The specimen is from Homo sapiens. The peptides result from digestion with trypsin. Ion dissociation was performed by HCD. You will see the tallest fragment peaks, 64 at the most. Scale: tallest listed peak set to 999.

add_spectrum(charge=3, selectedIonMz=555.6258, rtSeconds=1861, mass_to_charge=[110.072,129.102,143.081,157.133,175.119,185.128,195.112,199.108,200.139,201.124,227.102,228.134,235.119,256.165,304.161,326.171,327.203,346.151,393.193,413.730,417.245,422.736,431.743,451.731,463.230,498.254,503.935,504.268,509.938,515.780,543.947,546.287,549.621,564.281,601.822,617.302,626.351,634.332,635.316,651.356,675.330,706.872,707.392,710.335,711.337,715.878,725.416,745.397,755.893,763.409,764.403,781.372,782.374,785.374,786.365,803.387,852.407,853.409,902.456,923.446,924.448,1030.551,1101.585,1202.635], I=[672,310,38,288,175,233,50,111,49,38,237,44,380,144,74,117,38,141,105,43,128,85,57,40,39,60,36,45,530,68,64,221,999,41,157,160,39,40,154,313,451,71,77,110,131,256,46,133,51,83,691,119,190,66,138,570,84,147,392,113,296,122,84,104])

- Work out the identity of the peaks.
  y1 +R	175.119
y2 +E	304.161
y3 +I	417.245
y4 +E	546.287
y5 +E	675.330
y6 +Q	803.387
y7 +V	902.456
y7^2	451.731
y8 +K	1030.551
y8^2	515.780
y9 +A	1101.585
y10 +T	1202.635
y10^2	601.822
y11^2 +V	651.356
y12^2 +E	715.878
y13^2 +P	764.403
y13^3	509.938
b2 +HP	235.119
b4 +EV	463.230
b5 +T	564.281
b6 +A	635.316
b7 +K	763.409
b8^2 +V	431.743
y6-H2O	785.374
y6-NH3	786.365
y6-H2O^2	393.193
y12-H2O^2	706.872
y13-NH3^2	755.893
b3-H2O	346.151
b6-H2O	617.302
b7-H2O	745.397
b8-H2O^2	422.736
parent-H2O^3	549.621
int PE-CO	199.108
int AK	200.139
int VT	201.124
int PE	227.102
int VQ	228.134
int PEV	326.171
int PEVTA	498.254
int PEVTAK	626.351
Imm-H	110.072

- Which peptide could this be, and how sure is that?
  HPEVTAKVQEEIER
Certainty: 0.99
Other possibilities: none